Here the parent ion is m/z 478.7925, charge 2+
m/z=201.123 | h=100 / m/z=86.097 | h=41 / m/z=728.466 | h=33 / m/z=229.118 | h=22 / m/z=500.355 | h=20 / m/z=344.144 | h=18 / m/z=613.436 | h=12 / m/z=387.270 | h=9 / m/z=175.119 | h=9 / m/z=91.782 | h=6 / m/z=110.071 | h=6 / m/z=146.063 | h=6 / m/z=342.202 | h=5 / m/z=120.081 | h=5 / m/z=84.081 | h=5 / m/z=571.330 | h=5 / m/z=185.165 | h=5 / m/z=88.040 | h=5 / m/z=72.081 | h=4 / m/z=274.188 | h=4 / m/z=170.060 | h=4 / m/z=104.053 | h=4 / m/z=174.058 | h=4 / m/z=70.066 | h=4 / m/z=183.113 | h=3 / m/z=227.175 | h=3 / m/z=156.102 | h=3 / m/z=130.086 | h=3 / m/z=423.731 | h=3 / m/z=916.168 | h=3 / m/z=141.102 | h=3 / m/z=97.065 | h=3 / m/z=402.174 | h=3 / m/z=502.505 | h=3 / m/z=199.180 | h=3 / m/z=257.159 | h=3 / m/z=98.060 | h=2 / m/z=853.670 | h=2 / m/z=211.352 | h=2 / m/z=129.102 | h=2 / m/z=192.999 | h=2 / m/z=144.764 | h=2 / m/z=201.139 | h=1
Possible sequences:
  DIDILIVR	0.99
Elemental formula: C43H77N11O13 | Theoretical neutral mass: 955.5702 Da | Share of listed intensity explained: 76% | Bond coverage: 6 of 7 | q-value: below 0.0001 | From protein: Isocitrate dehydrogenase [NAD] subunit gamma 1, mitochondrial (Idh3g, P70404) | Position in protein: 160-167 | Organism: Mus musculus | Order not shown by the fragments: D1-I2
Annotated peaks:
a2: 201.123
L/I immonium: 86.097
y6: 728.466
b2: 229.118
y4: 500.355
b3: 344.144
y5: 613.436
y3: 387.270
y1: 175.119
int. IDI: 342.202
a1: 88.040
V immonium: 72.081
y2: 274.188
int. IL: 227.175
int. IL-CO: 199.180
y2-NH3: 257.159

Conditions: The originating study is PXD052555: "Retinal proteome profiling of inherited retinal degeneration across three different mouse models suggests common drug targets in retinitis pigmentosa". This sample is of Mus musculus origin. enzyme=trypsin. The instrument was Q Exactive, and the fragmentation method was HCD.